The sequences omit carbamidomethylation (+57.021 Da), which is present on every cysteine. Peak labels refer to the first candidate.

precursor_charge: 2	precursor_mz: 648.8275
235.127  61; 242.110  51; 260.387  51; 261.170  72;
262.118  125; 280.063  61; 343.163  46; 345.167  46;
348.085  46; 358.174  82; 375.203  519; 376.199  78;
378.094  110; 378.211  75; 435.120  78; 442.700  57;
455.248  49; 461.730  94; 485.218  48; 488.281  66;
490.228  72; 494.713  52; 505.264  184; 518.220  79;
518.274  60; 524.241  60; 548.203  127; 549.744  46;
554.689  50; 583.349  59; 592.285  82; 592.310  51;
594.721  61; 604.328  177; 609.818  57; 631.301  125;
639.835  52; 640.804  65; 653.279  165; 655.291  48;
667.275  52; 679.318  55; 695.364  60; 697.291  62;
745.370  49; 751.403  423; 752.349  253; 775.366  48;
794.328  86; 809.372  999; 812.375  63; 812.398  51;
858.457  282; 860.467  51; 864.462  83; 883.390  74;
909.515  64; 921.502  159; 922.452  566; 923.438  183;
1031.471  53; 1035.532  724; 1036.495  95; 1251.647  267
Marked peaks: y7 at 809.372, y9 at 1035.532, y8 at 922.452, b3 at 375.203, y8-CH4SO at 858.457, y6 at 752.349, y5 at 653.279, b2 at 262.118, y8^2 at 461.730, b3-NH3 at 358.174, b4 at 488.281, y4 at 524.241, y9^2 at 518.274, prec-H2O^2 at 639.835, y7-CH4SO at 745.370
Top candidate: NFIIGVEM(ox)TEK, 99%
Elemental formula: C57H93N13O19S; Calculated monoisotopic mass: 1295.6431 Da; Intensity explained: 49%; Bond coverage: 6 of 10; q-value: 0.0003; Protein match: Protein GrpE (grpE, B8GXP4); Precursor neutral mass: 1295.640 Da
Further peaks fit a co-eluting peptide: DM(ox)DGLFVDSVGK, 2+, precursor 649.80. Ions: b3 at 378.094, b4 at 435.120, y5 at 505.264, b5 at 548.203, y6 at 604.328, y9 at 921.502

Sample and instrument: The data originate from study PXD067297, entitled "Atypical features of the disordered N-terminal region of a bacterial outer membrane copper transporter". Sample source (organism): Caulobacter vibrioides NA1000. Periplasmic/OM extraction with Zwittergent, FASP digestion with trypsin or trypsin/Glu-C, nanoElute C18 column, timsTOF Pro PASEF, Mascot search. Experimental condition: strain: NA1000; medium: PYE. The sample was digested using trypsin. Spectrometer: timsTOF Pro.